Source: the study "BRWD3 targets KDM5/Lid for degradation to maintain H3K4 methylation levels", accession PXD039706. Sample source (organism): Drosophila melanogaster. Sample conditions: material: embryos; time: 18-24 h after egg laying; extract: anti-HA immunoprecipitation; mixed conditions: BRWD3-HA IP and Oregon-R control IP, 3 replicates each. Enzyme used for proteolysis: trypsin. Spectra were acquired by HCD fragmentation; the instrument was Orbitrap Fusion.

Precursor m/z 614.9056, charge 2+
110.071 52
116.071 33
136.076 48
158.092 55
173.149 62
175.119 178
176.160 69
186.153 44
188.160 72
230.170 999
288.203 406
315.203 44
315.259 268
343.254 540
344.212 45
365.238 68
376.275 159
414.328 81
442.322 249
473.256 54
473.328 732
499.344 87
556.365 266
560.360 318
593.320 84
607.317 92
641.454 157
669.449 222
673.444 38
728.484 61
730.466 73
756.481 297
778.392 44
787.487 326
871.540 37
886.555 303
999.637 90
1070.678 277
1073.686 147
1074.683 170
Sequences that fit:
1. [TMT6plex]-LVGGISPK[TMT6plex] (99%)
Calculated monoisotopic mass: 1227.7957 Da
Precursor mass error: +0.8 ppm
Explained intensity: 70%
Bond coverage: 7 of 7
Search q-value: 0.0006
Protein's organism: Drosophila melanogaster
Precursor neutral mass: 1227.797 Da
Peak annotations:
230.170 tag ion
473.328 y2
343.254 b1
787.487 y6
560.360 y3
886.555 y7
756.481 b6
315.259 a1
556.365 b4
442.322 b2
669.449 b5
376.275 y1
641.454 a5
499.344 b3
414.328 a2
730.466 y5
728.484 a6
673.444 y4